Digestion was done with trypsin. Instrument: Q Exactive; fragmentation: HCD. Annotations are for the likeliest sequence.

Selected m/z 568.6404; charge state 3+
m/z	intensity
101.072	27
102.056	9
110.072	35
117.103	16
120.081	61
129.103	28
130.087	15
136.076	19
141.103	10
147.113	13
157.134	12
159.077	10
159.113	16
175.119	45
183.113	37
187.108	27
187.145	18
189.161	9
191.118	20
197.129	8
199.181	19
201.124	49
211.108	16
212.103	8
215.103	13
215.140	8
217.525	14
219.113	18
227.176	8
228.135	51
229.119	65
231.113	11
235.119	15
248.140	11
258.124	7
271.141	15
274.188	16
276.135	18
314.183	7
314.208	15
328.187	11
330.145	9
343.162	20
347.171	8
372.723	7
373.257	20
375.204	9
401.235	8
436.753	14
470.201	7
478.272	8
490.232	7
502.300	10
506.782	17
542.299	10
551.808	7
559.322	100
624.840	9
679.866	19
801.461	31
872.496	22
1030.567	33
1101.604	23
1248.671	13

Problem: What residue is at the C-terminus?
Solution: Arginine, R.

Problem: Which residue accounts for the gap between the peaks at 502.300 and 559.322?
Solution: With a residue mass of 57.021, glycine (G) matches the gap of 57.022.

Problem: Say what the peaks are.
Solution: 175.119 y1+ +R | 274.188 y2+ +V | 373.257 y3+ +V | 502.300 y4+ +E | 559.322 y5+ +G | 801.461 y6+ +K[GG] | 401.235 y6++ | 872.496 y7+ +A | 436.753 y7++ | 1030.567 y9+ +GT | 1101.604 y10+ +A | 1248.671 y11+ +F | 624.840 y11++ | 229.119 b2+ +LD | 328.187 b3+ +V | 542.299 y5-NH3+ | 478.272 y8-H2O++ | 506.782 y9-H2O++ | 679.866 y12-H2O++ | 211.108 b2-H2O+ | 201.124 a2+ | 159.077 int(GT) | 187.108 int(DV-CO) | 191.118 int(FA-CO) | 215.103 int(DV) | 219.113 int(FA) | 228.135 int(VQ) | 248.140 int(QF-CO) | 276.135 int(QF) | 314.183 int(AK[GG]) | 343.162 int(DVQ) | 347.171 int(QFA) | 375.204 int(VQF) | 490.232 int(DVQF) | 101.072 immonium Q | 102.056 immonium E | 120.081 immonium F

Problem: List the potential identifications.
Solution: LDVQFAGTAK[GG]GEVVR - 0.99

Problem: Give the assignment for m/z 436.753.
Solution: The peak at m/z 436.753 is the ion y7++, which here means the last 7 residues (AKGEVVR), charge 2+.

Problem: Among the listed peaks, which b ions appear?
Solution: b2 and b3.

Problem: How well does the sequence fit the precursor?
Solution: By calculation the m/z is 568.6407, which means an error of -0.5 ppm.

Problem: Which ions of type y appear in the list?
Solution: y1, y2, y3, y4, y5, y6, y7, y9, y10 and y11.